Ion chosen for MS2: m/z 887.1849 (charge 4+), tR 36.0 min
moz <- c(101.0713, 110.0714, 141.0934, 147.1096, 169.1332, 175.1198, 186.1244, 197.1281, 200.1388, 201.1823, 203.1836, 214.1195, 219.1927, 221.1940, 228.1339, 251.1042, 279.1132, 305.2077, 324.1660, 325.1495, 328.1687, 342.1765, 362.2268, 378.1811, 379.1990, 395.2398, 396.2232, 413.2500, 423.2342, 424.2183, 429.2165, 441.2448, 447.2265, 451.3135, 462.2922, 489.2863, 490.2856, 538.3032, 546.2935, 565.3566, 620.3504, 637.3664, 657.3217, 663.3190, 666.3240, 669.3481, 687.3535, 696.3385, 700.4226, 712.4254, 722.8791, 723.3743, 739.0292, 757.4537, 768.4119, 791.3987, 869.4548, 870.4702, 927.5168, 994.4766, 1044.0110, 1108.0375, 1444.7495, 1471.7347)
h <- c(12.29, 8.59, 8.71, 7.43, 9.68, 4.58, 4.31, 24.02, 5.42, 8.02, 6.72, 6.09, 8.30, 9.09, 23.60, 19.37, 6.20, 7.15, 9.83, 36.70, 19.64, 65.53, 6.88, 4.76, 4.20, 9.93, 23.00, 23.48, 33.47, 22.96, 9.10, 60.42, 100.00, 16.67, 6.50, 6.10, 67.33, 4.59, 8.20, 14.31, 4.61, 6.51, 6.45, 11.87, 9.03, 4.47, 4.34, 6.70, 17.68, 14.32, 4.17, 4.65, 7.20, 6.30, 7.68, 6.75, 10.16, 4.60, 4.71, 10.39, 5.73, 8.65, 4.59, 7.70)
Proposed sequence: (+304.21)-NDRDYYVTIHYENVQAGM(+15.99)ESQFNK(+304.21) [90%]
Mods: an iTRAQ 8-plex tag on the N-terminus, oxidation on M18 and an iTRAQ 8-plex tag on K24
Theoretical neutral mass: 3544.7143 Da
Precursor mass error: -1.1 ppm
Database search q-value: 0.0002
Protein's organism: Penaeus vannamei
Peak labels: y1 (451.3135), y3 (712.4254), y2 (565.3566), immonium Q (101.0713), b13^3+ (663.3190), b13^2+ (994.4766), b8^2+ (666.3240), b15^2+ (1108.0375), immonium H (110.0714), b15^3+ (739.0292), b10^2+ (791.3987), b14^3+ (696.3385), b8-18^2+ (657.3217), b14^2+ (1044.0110), y5 (927.5168), b9^2+ isotope (723.3743), b9 (1444.7495), b9^2+ (722.8791)

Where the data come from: Species: Penaeus vannamei. Experimental condition: material: hepatopancreas; treatment: white spot syndrome virus infection; time: 12 h post infection. Digestion was done with trypsin. Spectra were acquired on Q Exactive HF.